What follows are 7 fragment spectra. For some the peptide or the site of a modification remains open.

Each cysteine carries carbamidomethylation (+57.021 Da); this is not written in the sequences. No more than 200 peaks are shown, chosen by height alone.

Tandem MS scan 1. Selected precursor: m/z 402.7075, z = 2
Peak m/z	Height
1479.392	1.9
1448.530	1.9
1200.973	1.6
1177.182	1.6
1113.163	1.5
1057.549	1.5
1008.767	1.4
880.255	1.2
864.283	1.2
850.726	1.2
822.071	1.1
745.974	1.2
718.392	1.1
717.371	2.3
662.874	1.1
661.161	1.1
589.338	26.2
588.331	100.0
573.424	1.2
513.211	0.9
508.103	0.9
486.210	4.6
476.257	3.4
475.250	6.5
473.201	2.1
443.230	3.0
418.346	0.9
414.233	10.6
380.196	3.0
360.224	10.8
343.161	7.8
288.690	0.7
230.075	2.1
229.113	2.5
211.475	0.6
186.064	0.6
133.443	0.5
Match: SEIDNVK [85%]
Formula: C33H57N9O14; Bonds covered: 4 of 6; Neutral mass: 803.400 Da
Peak annotations: [(230.075, "int. DN"), (343.161, "int. IDN"), (360.224, "y3"), (475.250, "y4"), (476.257, "y4+i"), (588.331, "y5"), (589.338, "y5+i"), (717.371, "y6")]

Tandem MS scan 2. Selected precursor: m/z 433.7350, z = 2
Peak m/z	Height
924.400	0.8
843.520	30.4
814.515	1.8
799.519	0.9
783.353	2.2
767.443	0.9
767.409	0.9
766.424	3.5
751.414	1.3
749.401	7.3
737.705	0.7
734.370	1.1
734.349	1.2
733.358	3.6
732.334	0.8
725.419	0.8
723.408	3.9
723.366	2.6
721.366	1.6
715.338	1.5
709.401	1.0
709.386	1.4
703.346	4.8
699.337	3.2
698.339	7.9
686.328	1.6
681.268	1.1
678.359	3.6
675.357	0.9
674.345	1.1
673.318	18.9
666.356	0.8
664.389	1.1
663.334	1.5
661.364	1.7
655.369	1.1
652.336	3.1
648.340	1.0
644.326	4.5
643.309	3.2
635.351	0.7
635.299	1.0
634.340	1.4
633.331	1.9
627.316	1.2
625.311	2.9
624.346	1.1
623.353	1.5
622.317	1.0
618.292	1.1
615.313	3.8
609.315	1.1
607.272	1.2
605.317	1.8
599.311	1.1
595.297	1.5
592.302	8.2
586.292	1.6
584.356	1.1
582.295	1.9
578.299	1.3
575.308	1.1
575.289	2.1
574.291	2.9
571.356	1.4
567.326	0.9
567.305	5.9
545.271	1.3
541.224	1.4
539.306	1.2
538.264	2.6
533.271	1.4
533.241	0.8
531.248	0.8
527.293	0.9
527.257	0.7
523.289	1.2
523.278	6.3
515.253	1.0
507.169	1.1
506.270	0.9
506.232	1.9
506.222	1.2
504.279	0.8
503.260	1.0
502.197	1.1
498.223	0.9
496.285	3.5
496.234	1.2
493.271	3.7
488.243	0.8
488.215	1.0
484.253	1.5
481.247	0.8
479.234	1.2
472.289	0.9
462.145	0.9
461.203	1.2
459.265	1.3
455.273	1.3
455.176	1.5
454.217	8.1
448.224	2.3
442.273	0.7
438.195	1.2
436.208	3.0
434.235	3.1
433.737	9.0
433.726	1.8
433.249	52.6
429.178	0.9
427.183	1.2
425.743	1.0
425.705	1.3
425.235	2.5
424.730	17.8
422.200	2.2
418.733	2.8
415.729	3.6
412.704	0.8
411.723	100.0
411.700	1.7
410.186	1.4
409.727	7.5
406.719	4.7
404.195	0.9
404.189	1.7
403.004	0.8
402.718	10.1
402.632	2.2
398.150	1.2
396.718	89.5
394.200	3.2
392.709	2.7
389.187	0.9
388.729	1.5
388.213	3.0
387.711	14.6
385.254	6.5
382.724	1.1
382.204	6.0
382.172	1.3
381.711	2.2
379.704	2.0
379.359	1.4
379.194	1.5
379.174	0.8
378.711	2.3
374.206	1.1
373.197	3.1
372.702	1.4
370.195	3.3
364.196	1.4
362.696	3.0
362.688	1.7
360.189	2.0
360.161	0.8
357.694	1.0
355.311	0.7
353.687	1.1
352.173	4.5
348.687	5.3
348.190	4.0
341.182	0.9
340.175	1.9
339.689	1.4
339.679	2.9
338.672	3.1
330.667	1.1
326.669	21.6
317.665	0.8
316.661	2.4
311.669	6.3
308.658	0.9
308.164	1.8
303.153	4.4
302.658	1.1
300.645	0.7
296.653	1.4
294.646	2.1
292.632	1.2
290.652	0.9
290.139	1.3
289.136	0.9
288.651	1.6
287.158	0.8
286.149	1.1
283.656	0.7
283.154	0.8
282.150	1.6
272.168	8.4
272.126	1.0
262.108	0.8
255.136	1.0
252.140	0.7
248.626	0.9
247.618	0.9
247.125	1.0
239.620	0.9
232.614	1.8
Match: no peptide assigned
Neutral mass: 865.455 Da

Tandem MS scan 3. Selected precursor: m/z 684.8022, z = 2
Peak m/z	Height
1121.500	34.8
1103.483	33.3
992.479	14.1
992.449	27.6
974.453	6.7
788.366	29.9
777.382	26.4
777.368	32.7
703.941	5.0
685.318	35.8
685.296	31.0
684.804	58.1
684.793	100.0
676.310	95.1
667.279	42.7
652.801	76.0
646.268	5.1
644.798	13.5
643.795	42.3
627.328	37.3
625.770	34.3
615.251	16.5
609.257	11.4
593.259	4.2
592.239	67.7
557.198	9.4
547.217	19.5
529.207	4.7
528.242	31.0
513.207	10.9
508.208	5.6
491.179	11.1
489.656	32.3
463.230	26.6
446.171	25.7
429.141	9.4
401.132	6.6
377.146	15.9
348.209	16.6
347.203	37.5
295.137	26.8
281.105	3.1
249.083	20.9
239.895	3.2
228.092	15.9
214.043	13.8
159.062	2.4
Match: no peptide assigned
Neutral mass: 1367.590 Da

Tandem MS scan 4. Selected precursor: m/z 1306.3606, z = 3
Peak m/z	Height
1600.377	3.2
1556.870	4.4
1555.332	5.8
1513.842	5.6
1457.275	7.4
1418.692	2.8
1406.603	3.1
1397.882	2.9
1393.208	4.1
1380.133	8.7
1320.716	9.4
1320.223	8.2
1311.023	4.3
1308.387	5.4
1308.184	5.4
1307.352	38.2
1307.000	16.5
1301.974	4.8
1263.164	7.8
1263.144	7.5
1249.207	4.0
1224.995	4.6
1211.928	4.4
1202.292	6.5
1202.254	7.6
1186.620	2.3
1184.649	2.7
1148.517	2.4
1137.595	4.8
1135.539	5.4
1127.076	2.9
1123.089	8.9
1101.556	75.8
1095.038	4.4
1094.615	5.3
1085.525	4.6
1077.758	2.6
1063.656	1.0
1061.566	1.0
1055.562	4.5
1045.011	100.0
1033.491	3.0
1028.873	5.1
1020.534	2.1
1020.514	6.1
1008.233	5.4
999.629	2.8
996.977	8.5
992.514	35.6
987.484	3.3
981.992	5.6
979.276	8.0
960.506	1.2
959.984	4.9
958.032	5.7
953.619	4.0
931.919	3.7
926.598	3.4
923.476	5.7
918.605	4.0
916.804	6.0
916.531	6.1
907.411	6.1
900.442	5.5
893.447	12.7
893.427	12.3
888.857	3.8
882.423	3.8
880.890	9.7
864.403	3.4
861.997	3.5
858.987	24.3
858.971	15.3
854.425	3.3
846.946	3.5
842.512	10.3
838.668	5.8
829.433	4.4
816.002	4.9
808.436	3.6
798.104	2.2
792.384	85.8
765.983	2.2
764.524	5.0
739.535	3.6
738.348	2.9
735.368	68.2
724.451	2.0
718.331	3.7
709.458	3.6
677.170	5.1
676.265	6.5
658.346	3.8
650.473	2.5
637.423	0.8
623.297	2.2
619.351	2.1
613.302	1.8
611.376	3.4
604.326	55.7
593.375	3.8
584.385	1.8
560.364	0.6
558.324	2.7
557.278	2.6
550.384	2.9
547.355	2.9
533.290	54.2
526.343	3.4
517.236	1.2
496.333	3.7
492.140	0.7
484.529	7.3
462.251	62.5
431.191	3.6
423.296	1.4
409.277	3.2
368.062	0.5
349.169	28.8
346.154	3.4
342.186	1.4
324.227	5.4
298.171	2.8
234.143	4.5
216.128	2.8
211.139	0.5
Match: YFSFPGELLM(+15.99)RMLQM(+15.99)LVLPLIISSLVTGMAALDSK [45%]; else YFSFPGELLMRM(+15.99)LQM(+15.99)LVLPLIISSLVTGMAALDSK [35%]; else YFSFPGELLM(+15.99)RM(+15.99)LQMLVLPLIISSLVTGMAALDSK [5%]
Same sequence; the site is what is uncertain.
Protein match: Excitatory amino acid transporter 1 (Slc1a3, P24942); Neutral mass: 3916.060 Da
Peak annotations, taking the likeliest candidate: [(234.143, "y2"), (324.227, "int. LPL"), (349.169, "y3"), (423.296, "int. LVLP"), (431.191, "int. FPGE"), (462.251, "y4"), (533.290, "y5"), (604.326, "y6"), (611.376, "int. PLIISS"), (718.331, "y7-17"), (735.368, "y7"), (792.384, "y8"), (893.427, "y9"), (992.514, "y10"), (1045.011, "b17(2+)"), (1094.615, "y21(2+)"), (1101.556, "b18(2+)"), (1263.164, "b21(2+)")]

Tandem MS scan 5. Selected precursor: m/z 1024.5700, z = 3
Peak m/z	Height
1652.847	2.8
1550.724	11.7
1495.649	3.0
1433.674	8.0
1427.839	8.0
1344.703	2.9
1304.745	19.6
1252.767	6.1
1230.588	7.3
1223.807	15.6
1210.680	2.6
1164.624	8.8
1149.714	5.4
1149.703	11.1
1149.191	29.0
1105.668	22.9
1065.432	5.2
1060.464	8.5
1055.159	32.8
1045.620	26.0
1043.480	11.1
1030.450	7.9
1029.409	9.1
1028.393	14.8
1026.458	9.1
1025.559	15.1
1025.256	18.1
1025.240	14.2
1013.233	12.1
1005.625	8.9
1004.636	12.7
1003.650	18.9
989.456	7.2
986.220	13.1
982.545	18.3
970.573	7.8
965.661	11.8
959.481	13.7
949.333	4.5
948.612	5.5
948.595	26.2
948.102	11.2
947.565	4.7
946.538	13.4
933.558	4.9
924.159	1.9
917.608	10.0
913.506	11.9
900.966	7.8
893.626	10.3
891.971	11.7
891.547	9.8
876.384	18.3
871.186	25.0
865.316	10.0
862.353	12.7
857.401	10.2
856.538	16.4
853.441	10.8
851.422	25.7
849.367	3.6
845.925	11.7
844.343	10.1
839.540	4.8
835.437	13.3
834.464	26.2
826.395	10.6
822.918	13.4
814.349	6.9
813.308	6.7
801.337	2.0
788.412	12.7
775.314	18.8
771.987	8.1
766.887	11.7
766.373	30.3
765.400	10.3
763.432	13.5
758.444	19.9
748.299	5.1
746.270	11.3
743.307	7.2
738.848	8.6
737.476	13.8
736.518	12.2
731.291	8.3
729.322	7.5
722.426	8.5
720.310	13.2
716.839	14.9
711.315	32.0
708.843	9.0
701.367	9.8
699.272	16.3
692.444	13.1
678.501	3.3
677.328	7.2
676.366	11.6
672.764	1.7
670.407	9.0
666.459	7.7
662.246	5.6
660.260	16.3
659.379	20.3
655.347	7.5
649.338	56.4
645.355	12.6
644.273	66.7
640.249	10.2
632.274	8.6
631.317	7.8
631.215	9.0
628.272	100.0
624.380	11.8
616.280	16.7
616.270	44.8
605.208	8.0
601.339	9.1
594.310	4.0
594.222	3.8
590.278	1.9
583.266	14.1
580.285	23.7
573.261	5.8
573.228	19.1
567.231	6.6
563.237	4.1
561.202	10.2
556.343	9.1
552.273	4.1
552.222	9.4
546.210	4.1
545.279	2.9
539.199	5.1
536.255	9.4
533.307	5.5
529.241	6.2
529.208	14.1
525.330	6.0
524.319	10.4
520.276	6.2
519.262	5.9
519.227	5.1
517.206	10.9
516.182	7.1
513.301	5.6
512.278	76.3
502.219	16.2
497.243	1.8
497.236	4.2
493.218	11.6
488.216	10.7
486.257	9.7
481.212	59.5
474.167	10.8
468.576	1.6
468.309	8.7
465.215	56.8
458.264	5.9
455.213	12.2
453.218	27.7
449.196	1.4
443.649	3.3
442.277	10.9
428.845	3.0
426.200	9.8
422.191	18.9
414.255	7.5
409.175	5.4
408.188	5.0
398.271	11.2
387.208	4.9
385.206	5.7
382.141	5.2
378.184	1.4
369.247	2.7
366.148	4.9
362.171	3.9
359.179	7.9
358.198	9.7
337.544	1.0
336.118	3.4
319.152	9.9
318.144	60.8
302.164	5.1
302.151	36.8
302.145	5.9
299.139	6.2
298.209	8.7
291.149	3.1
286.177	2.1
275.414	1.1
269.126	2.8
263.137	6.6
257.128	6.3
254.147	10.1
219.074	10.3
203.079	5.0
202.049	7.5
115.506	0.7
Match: AM(+15.99)VYYMSTTIIAAVLGVILVLAIHPGNPK [70%]; else AMVYYM(+15.99)STTIIAAVLGVILVLAIHPGNPK [20%]
Same sequence; the site is what is uncertain.
Neutral mass: 3070.688 Da
Peak annotations, taking the likeliest candidate: [(254.147, "b3-64"), (269.126, "int. PGN"), (318.144, "b3"), (369.247, "int. IIAA"), (382.141, "int. YMS"), (426.200, "int. VYY"), (453.218, "a4"), (481.212, "b4"), (512.278, "y5"), (616.280, "a5"), (644.273, "b5"), (649.338, "y6"), (711.315, "b6-64"), (775.314, "b6"), (844.343, "b7-18"), (862.353, "b7"), (891.547, "y18(2+)"), (946.538, "y9"), (948.102, "y19(2+)"), (948.612, "y19(2+)+i"), (1004.636, "y20(2+)"), (1045.620, "y10"), (1055.159, "y21(2+)"), (1105.668, "y22(2+)"), (1149.191, "y23(2+)")]

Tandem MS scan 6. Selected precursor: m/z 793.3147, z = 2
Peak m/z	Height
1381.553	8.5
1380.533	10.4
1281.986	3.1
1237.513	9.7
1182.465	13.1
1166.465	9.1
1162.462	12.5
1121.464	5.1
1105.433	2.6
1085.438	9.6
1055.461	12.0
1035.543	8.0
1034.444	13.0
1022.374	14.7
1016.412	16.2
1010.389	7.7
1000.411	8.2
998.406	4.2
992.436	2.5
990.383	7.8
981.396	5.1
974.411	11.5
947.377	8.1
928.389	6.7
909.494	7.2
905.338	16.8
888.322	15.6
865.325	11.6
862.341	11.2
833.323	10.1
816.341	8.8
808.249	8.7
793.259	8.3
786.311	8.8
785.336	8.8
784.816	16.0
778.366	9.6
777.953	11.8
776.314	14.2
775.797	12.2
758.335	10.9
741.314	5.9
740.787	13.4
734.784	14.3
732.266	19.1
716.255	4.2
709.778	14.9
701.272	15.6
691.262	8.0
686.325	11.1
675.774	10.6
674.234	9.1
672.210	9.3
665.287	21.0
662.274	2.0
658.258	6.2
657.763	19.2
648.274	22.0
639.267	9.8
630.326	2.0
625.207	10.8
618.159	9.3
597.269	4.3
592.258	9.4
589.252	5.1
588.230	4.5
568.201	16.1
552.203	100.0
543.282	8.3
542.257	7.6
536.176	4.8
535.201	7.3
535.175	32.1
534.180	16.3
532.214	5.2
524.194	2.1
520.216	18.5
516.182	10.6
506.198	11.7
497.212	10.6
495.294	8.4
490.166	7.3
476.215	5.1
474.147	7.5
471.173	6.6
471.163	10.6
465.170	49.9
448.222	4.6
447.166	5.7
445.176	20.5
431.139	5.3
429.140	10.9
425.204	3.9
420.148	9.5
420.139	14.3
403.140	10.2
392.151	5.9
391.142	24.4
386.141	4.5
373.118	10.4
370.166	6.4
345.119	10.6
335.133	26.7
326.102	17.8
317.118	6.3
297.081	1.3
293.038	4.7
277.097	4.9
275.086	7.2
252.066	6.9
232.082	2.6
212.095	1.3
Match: no peptide assigned
Neutral mass: 1584.615 Da

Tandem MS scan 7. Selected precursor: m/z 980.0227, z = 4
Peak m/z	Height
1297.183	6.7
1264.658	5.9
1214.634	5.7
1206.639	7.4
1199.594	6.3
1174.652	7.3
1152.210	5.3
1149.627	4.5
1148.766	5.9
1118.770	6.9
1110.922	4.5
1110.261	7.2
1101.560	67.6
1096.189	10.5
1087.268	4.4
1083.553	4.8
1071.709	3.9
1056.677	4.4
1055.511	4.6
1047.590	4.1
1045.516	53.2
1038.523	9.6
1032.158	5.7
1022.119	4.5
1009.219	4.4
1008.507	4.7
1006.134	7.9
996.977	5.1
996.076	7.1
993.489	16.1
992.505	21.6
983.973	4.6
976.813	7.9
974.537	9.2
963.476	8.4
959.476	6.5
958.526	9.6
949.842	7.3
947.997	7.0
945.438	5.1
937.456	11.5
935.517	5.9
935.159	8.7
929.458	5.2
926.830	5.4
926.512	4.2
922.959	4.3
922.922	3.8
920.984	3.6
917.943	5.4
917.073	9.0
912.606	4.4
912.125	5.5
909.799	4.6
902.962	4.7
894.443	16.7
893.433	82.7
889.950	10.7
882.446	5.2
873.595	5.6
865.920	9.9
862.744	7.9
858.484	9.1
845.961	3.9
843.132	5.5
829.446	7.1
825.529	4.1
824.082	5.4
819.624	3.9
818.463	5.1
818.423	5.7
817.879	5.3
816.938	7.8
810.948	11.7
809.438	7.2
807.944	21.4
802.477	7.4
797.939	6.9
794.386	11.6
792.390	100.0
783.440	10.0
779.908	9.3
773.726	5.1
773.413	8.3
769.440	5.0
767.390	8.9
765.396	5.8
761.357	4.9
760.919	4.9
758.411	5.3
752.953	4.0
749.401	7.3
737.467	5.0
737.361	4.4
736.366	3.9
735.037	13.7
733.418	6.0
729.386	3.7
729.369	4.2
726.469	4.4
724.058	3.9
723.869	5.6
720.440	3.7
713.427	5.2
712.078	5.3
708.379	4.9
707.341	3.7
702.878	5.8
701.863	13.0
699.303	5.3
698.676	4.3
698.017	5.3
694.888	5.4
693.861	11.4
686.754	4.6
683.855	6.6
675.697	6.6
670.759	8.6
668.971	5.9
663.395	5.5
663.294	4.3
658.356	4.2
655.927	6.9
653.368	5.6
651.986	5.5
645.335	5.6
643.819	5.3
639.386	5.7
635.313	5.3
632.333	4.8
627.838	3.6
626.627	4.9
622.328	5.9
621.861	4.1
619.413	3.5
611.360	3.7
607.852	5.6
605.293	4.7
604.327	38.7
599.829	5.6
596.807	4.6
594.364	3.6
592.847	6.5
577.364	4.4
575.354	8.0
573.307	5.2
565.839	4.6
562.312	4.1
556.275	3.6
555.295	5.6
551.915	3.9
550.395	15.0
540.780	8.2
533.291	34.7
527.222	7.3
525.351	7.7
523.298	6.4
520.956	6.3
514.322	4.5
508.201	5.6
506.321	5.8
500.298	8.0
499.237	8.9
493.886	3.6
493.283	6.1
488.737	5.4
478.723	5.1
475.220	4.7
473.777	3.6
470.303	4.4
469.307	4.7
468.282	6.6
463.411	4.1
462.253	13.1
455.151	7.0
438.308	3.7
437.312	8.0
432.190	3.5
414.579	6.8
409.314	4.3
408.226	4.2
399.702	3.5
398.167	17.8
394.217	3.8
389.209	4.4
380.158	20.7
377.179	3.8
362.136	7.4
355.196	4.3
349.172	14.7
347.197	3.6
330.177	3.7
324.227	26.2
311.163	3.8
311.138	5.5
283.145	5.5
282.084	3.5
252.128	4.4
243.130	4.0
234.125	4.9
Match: YFSFPGELLM(+15.99)RMLQM(+15.99)LVLPLIISSLVTGMAALDSK [30%]; else YFSFPGELLM(+15.99)RM(+15.99)LQMLVLPLIISSLVTGMAALDSK [25%]; else YFSFPGELLMRM(+15.99)LQM(+15.99)LVLPLIISSLVTGMAALDSK [25%]
Same sequence; the site is what is uncertain.
Protein match: Excitatory amino acid transporter 1 (Slc1a3, P24942); Neutral mass: 3916.062 Da
Peak annotations, taking the likeliest candidate: [(283.145, "a2"), (311.138, "b2"), (324.227, "int. LPL"), (349.172, "y3"), (380.158, "b3-18"), (398.167, "b3"), (437.312, "int. LPLI"), (462.253, "y4"), (527.222, "b4-18"), (533.291, "y5"), (596.807, "y12(2+)"), (604.327, "y6"), (699.303, "b6"), (792.390, "y8"), (858.484, "y17(2+)"), (893.433, "y9"), (894.443, "y9+i"), (992.505, "y10"), (1101.560, "b18(2+)"), (1149.627, "y22-18(2+)"), (1206.639, "b20(2+)")]

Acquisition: Taxonomy: Rattus norvegicus. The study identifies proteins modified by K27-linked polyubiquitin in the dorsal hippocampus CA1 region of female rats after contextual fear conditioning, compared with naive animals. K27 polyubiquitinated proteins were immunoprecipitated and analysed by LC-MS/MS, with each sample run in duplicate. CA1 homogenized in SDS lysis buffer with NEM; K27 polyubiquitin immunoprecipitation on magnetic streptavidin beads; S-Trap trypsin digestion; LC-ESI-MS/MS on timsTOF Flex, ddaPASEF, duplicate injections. Sample details: strain: Sprague-Dawley; material: dorsal hippocampus CA1; extract: K27 polyubiquitin immunoprecipitation; sex: female. The proteins had been digested by trypsin. The instrument used was Bruker Daltonics timsTOF series.